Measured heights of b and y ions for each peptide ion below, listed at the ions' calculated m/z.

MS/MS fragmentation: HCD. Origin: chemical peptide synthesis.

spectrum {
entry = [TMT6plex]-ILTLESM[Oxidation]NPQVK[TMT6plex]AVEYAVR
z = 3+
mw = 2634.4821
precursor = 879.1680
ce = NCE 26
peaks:
  175.1190 <42.8%> <y1>
  343.2543 <71.4%> <b1>
  456.3383 <42.8%> <b2>
  508.2878 <42.8%> <y4>
  557.3860 <28.6%> <b3>
  582.8505 <14.3%> <y8++>
  637.3304 <14.3%> <y5>
  670.4701 <28.6%> <b4>
  736.3988 <14.3%> <y6>
  744.9404 <100.0%> <y11++>
  799.5127 <57.1%> <b5>
  801.9619 <28.6%> <y12++>
  807.4359 <28.6%> <y7>
  886.5447 <28.6%> <b6>
  918.9956 <28.6%> <y14++>
  1064.6080 <28.6%> <b15++>
  1090.5828 <28.6%> <y17++>
  1147.1248 <42.8%> <y18++>
  1147.6230 <57.1%> <b8>
  1164.6938 <28.6%> <y8>
  1231.1925 <14.3%> <b18++>
  1263.7622 <14.3%> <y9>
  1488.8735 <28.6%> <y11>
}

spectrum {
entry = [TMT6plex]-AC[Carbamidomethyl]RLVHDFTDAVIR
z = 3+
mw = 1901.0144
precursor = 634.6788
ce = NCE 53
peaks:
  175.1190 <100.0%> <y1>
  288.2030 <12.7%> <y2>
  301.2073 <31.7%> <b1>
  309.1732 <23.8%> <b3++>
  365.7152 <4.8%> <b4++>
  387.2714 <4.8%> <y3>
  415.2494 <7.9%> <b5++>
  458.3085 <36.5%> <y4>
  461.2380 <17.5%> <b2>
  483.7789 <7.9%> <b6++>
  541.2924 <31.7%> <b7++>
  573.3355 <7.9%> <y5>
  614.8265 <1.6%> <b8++>
  617.3391 <3.2%> <b3>
  674.3832 <3.2%> <y6>
  722.8639 <3.2%> <b10++>
  730.4232 <1.6%> <b4>
  821.4516 <6.3%> <y7>
  829.4916 <1.6%> <b5>
  936.4785 <3.2%> <y8>
}

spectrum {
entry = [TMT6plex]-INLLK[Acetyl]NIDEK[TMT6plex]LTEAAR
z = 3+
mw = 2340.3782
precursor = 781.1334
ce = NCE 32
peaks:
  175.1190 <23.0%> <y1>
  246.1561 <2.0%> <y2>
  317.1932 <22.0%> <y3>
  343.2543 <24.0%> <b1>
  427.2891 <7.0%> <b5++>
  446.2358 <3.0%> <y4>
  457.2972 <11.0%> <b2>
  484.3105 <2.0%> <b6++>
  509.3163 <19.0%> <y7++>
  540.8525 <4.0%> <b7++>
  547.2834 <7.0%> <y5>
  570.3813 <13.0%> <b3>
  573.8376 <100.0%> <y8++>
  631.3511 <6.0%> <y9++>
  660.3675 <5.0%> <y6>
  683.4653 <18.0%> <b4>
  687.8931 <6.0%> <y10++>
  744.9146 <11.0%> <y11++>
  829.9673 <11.0%> <y12++>
  841.5163 <10.0%> <b10++>
  853.5709 <11.0%> <b5>
  886.5094 <12.0%> <y13++>
  898.0583 <9.0%> <b11++>
  943.0515 <8.0%> <y14++>
  948.5822 <3.0%> <b12++>
  967.6138 <7.0%> <b6>
  1000.0729 <31.0%> <y15++>
  1013.1035 <22.0%> <b13++>
  1017.6254 <1.0%> <y7>
  1048.6219 <7.0%> <b14++>
  1080.6979 <3.0%> <b7>
  1084.1405 <19.0%> <b15++>
  1146.6680 <3.0%> <y8>
  1195.7247 <21.0%> <b8>
  1261.6949 <5.0%> <y9>
  1324.7673 <3.0%> <b9>
  1488.8219 <2.0%> <y11>
}

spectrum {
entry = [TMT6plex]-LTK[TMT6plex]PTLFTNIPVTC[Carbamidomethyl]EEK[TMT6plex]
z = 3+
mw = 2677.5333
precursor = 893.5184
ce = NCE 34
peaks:
  343.2543 <3.0%> <b1>
  376.2757 <8.0%> <y1>
  397.6994 <1.0%> <y4++>
  401.2836 <4.0%> <b3++>
  448.2233 <3.0%> <y5++>
  500.3338 <4.0%> <b5++>
  505.3183 <7.0%> <y2>
  546.2839 <20.0%> <y7++>
  556.8758 <11.0%> <b6++>
  602.8259 <2.0%> <y8++>
  630.4100 <15.0%> <b7++>
  634.3609 <7.0%> <y3>
  680.9338 <19.0%> <b8++>
  737.9553 <100.0%> <b9++>
  794.4974 <48.0%> <b10++>
  801.5599 <4.0%> <b3>
  892.5579 <3.0%> <b12++>
  895.4393 <16.0%> <y5>
  994.5077 <5.0%> <y6>
  1091.5604 <57.0%> <y7>
  1112.7444 <1.0%> <b6>
  1204.6445 <2.0%> <y8>
  1259.8127 <2.0%> <b7>
  1419.7351 <1.0%> <y10>
  1474.9033 <3.0%> <b9>
  1587.9874 <2.0%> <b10>
}

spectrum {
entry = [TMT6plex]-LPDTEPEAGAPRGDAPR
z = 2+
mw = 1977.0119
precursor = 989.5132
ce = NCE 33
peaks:
  175.1190 <24.0%> <y1>
  272.1717 <14.0%> <y2>
  343.2088 <100.0%> <y3>
  343.2543 <97.0%> <b1>
  440.3070 <3.0%> <b2>
  458.2358 <3.0%> <y4>
  484.2570 <9.0%> <y10++>
  515.2573 <12.0%> <y5>
  555.3340 <52.0%> <b3>
  597.3047 <24.0%> <y12++>
  656.3817 <9.0%> <b4>
  661.8260 <2.0%> <y13++>
  712.3499 <45.0%> <y14++>
  732.3882 <2.0%> <b12++>
  768.4111 <8.0%> <y7>
  785.4243 <31.0%> <b5>
  818.4124 <39.0%> <b14++>
  839.4482 <2.0%> <y8>
  853.9310 <2.0%> <b15++>
  882.4770 <2.0%> <b6>
  896.4697 <3.0%> <y9>
  902.4574 <5.0%> <b16++>
  967.5068 <16.0%> <y10>
  1011.5196 <9.0%> <b7>
  1139.5781 <6.0%> <b9>
  1193.6022 <27.0%> <y12>
  1210.6154 <9.0%> <b10>
  1322.6448 <2.0%> <y13>
  1423.6924 <17.0%> <y14>
  1463.7692 <3.0%> <b12>
  1635.8176 <36.0%> <b14>
  1706.8547 <2.0%> <b15>
  1803.9075 <5.0%> <b16>
}

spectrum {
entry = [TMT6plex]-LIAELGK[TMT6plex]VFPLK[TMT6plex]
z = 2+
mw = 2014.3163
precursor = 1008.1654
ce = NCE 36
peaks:
  343.2543 <69.0%> <b1>
  376.2757 <100.0%> <y1>
  456.3383 <41.0%> <b2>
  527.3754 <17.0%> <b3>
  586.4125 <100.0%> <y3>
  641.9286 <23.0%> <b8++>
  656.4180 <45.0%> <b4>
  715.4628 <29.0%> <b9++>
  733.4810 <55.0%> <y4>
  769.5021 <36.0%> <b5>
  832.5494 <18.0%> <y5>
  1183.7815 <50.0%> <b7>
  1246.8287 <33.0%> <y7>
  1282.8499 <50.0%> <b8>
  1429.9183 <36.0%> <b9>
}

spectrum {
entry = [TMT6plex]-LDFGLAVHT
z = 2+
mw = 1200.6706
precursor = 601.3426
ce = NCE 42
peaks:
  257.1244 <47.0%> <y2>
  343.2543 <19.0%> <b1>
  356.1928 <2.0%> <y3>
  458.2812 <59.0%> <b2>
  605.3496 <19.0%> <b3>
  662.3711 <100.0%> <b4>
  775.4551 <99.0%> <b5>
  846.4922 <78.0%> <b6>
  945.5607 <9.0%> <b7>
}

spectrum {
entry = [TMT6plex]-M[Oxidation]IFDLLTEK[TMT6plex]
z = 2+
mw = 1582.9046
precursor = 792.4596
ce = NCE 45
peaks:
  376.2757 <100.0%> <y1>
  377.2056 <45.0%> <b1>
  490.2897 <8.0%> <b2>
  505.3183 <54.0%> <y2>
  606.3660 <76.0%> <y3>
  637.3581 <2.0%> <b3>
  719.4501 <38.0%> <y4>
  752.3850 <12.0%> <b4>
  832.5341 <41.0%> <y5>
  865.4691 <5.0%> <b5>
  947.5611 <15.0%> <y6>
  1094.6295 <17.0%> <y7>
  1207.7135 <7.0%> <y8>
}

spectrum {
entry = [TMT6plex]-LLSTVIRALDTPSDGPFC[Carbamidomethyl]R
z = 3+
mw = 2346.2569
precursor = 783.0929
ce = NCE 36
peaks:
  175.1190 <11.0%> <y1>
  335.1496 <2.0%> <y2>
  343.2543 <15.0%> <b1>
  456.3383 <7.0%> <b2>
  468.2056 <3.0%> <y8++>
  506.8394 <10.0%> <b7++>
  542.3580 <2.0%> <b8++>
  543.3704 <3.0%> <b3>
  579.2708 <3.0%> <y4>
  598.9000 <3.0%> <b9++>
  636.2922 <100.0%> <y5>
  644.4180 <7.0%> <b4>
  656.4135 <84.0%> <b10++>
  706.9374 <9.0%> <b11++>
  743.4865 <14.0%> <b5>
  751.3192 <2.0%> <y6>
  798.9797 <3.0%> <b13++>
  838.3512 <2.0%> <y7>
  856.4932 <60.0%> <b14++>
  885.0040 <11.0%> <b15++>
  933.5303 <1.0%> <b16++>
  935.4040 <13.0%> <y8>
  946.4702 <4.0%> <y17++>
  1003.0122 <7.0%> <y18++>
  1007.0645 <3.0%> <b17++>
  1036.4517 <33.0%> <y9>
  1087.0798 <2.0%> <b18++>
  1151.4786 <4.0%> <y10>
  1264.5626 <2.0%> <y11>
  1311.8197 <1.0%> <b10>
  1335.5997 <4.0%> <y12>
}

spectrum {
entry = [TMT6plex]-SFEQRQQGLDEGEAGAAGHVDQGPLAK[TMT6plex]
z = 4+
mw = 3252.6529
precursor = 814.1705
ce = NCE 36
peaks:
  317.2022 <4.3%> <b1>
  376.2757 <100.0%> <y1>
  447.3128 <30.4%> <y2>
  560.3969 <8.7%> <y3>
  593.3132 <13.0%> <b3>
  597.3456 <4.3%> <y9++>
  652.3514 <4.3%> <b9++>
  657.4497 <52.2%> <y4>
  661.3749 <4.3%> <y11++>
  709.8649 <43.5%> <b10++>
  714.4711 <65.2%> <y5>
  721.3718 <8.7%> <b4>
  733.3523 <17.4%> <b19+++>
  766.3751 <8.7%> <b20+++>
  774.3862 <17.4%> <b11++>
  802.8970 <8.7%> <b12++>
  804.7174 <34.8%> <b21+++>
  842.5297 <21.7%> <y6>
  847.4036 <13.0%> <b22+++>
  866.4108 <13.0%> <b23+++>
  867.4182 <34.8%> <b13++>
  902.9368 <8.7%> <b14++>
  918.4761 <4.3%> <y17++>
  931.4475 <26.1%> <b15++>
  957.5566 <56.5%> <y7>
  966.9661 <26.1%> <b16++>
  1002.4846 <30.4%> <b17++>
  1030.9954 <65.2%> <b18++>
  1056.6251 <21.7%> <y8>
}

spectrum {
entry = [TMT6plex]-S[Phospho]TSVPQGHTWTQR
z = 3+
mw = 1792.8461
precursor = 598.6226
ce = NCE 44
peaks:
  175.1190 <100.0%> <y1>
  303.1775 <22.0%> <y2>
  397.1686 <32.0%> <b1>
  404.2252 <35.0%> <y3>
  414.7092 <4.0%> <y6++>
  498.2162 <7.0%> <b2>
  555.7756 <3.0%> <y9++>
  585.2483 <13.0%> <b3>
  590.3045 <59.0%> <y4>
  684.3167 <16.0%> <b4>
  691.3522 <74.0%> <y5>
  828.4111 <20.0%> <y6>
  885.4326 <39.0%> <y7>
  966.4495 <3.0%> <b7>
  1013.4911 <13.0%> <y8>
  1110.5439 <15.0%> <y9>
}

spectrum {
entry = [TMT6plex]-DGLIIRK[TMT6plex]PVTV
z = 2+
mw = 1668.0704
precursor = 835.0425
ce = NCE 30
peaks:
  345.1971 <11.0%> <b1>
  402.2186 <2.0%> <b2>
  415.2551 <1.0%> <y4>
  515.3027 <5.0%> <b3>
  627.9185 <11.0%> <b7++>
  662.9475 <100.0%> <y10++>
  676.4449 <1.0%> <b8++>
  725.9791 <14.0%> <b9++>
  741.4708 <2.0%> <b5>
  772.5130 <4.0%> <y5>
  776.5030 <14.0%> <b10++>
  897.5719 <2.0%> <b6>
  928.6141 <2.0%> <y6>
  1041.6982 <2.0%> <y7>
  1154.7822 <2.0%> <y8>
  1324.8878 <5.0%> <y10>
}

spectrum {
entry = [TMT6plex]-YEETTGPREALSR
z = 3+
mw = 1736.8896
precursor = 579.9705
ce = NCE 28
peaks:
  175.1190 <39.0%> <y1>
  262.1510 <4.0%> <y2>
  375.2350 <4.0%> <y3>
  393.2336 <5.0%> <b1>
  414.7379 <4.0%> <y7++>
  443.2487 <6.0%> <y8++>
  446.2722 <12.0%> <y4>
  493.7725 <4.0%> <y9++>
  522.2761 <17.0%> <b2>
  544.2964 <100.0%> <y10++>
  575.3148 <16.0%> <y5>
  582.2983 <10.0%> <b8++>
  608.8177 <27.0%> <y11++>
  646.8196 <11.0%> <b9++>
  651.3187 <38.0%> <b3>
  673.3389 <11.0%> <y12++>
  682.3382 <13.0%> <b10++>
  738.8802 <24.0%> <b11++>
  752.3664 <9.0%> <b4>
  782.3962 <35.0%> <b12++>
  853.4141 <6.0%> <b5>
  910.4355 <7.0%> <b6>
}